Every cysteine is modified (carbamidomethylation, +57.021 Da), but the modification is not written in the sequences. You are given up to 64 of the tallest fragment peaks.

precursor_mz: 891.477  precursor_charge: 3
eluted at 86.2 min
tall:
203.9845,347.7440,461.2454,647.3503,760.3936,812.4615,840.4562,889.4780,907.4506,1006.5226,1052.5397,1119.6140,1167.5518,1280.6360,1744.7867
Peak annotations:
| m/z | ion |
|---|---|
| 889.48 | y8 |
| 1052.54 | y9 |
| 1167.55 | y10 |
| 1280.64 | y11 |
| 840.46 | b7 |
| 647.35 | b11(2+) |
| 812.46 | a7 |
Best match: RQLDDLVPVWAVLDYTDSALVQR, 90%
Mods: none
Elemental formula: C120H190N32O37
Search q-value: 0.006
Protein's organism: Aspergillus brasiliensis
Measured neutral mass: 2671.409 Da
Order not fixed by the main ion series: R1-V7, P8-A11, T16-R23

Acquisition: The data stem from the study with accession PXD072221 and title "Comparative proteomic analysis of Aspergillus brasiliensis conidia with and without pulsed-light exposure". Sample origin: Aspergillus brasiliensis CBS 101740. The sample: strain: CBS 101740; material: conidia; treatment: pulsed light; dose: 1.24 J/cm2. The digestion used trypsin. Acquired on Q Exactive HF.